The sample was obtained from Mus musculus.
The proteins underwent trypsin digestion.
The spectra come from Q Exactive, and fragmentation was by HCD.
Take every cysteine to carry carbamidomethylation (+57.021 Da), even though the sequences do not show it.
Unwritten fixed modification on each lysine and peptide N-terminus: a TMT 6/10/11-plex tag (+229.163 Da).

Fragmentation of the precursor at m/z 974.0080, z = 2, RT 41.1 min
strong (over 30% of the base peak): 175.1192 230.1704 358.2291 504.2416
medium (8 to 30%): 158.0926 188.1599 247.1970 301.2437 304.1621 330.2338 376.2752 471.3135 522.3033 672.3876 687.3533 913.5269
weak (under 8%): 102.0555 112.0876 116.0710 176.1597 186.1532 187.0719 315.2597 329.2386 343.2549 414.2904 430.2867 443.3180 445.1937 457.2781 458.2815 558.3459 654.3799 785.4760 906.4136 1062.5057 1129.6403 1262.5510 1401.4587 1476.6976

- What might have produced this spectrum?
  1) QISNLQQSISDAEQ(deam)R, probability 99%

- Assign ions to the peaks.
  230.1704 [intact tag], 358.2291 [b1], 175.1192 [y1], 504.2416 [y4], 304.1621 [y2], 330.2338 [a1], 672.3876 [b4], 471.3135 [b2], 913.5269 [b6], 158.0926 [y1-NH3], 785.4760 [b5], 443.3180 [a2], 558.3459 [b3], 102.0555 [immonium E], 906.4136 [y8], 112.0876 [immonium R-NH3], 654.3799 [b4-H2O], 187.0719 [int DA], 1476.6976 [y13]

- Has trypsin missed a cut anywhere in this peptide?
  Missed cleavages: none.

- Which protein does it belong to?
  Keratin, type II cytoskeletal 1 (KRT1, P04264, Homo sapiens), residues 418 to 432.

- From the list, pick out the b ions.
  b1, b2, b3, b4, b5 and b6.